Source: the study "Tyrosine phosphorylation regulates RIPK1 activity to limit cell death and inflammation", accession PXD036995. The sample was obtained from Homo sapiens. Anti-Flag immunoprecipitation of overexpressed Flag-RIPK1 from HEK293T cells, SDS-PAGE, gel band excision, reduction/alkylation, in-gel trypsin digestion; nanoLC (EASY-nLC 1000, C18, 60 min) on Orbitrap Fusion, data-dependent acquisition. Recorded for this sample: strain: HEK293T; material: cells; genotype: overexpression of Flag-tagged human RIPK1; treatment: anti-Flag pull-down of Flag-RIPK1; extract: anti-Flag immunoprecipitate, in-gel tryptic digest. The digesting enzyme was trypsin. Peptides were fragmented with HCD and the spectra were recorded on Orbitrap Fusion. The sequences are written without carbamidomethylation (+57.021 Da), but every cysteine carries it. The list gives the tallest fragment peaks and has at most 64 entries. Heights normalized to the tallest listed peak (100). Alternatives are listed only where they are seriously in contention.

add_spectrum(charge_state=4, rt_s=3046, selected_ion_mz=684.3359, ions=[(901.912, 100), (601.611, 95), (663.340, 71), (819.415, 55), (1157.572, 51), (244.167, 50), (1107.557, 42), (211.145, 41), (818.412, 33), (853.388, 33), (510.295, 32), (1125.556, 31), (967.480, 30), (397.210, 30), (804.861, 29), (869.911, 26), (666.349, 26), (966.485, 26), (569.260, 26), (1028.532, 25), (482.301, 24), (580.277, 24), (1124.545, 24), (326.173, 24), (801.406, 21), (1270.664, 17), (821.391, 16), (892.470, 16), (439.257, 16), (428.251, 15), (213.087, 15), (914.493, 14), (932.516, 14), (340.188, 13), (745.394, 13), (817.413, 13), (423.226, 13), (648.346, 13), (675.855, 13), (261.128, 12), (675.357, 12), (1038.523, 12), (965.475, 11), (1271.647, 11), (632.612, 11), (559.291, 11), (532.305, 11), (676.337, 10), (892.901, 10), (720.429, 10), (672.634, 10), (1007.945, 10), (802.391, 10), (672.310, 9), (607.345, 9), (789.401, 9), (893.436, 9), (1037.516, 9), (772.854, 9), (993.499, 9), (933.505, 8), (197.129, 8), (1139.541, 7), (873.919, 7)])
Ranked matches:
- APLDIPIPDPPPKDDEM(ox)ETDKQEK (0.90)
Mods: oxidation on M17
Calculated monoisotopic mass: 2733.3055 Da
Precursor mass error: +3.3 ppm
Backbone bonds with an ion: 8 of 23
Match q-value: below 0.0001
Fragment assignments: int PLD (326.173), b4 (397.210), int PIPD (423.226), int PLDI (439.257), a5 (482.301), b5 (510.295), y4 (532.305), y14^3+ (569.260), y15^3+ (601.611), b6 (607.345), y17^3+ (672.310), b7 (720.429), y13^2+ (804.861), y14-64^2+ (821.391), y14^2+ (853.388), y15-64^2+ (869.911), y15-18^2+ (892.901), y15^2+ (901.912), b9-18 (914.493), b9 (932.516), y17^2+ (1007.945)
Likely also present: PLENLEEEGLPK, charge 2, m/z 684.37; its peaks: b2 (211.145), y2 (244.167), b3 (340.188), y7 (801.406), y9 (1028.532), b10 (1124.545), y10 (1157.572), y11 (1270.664)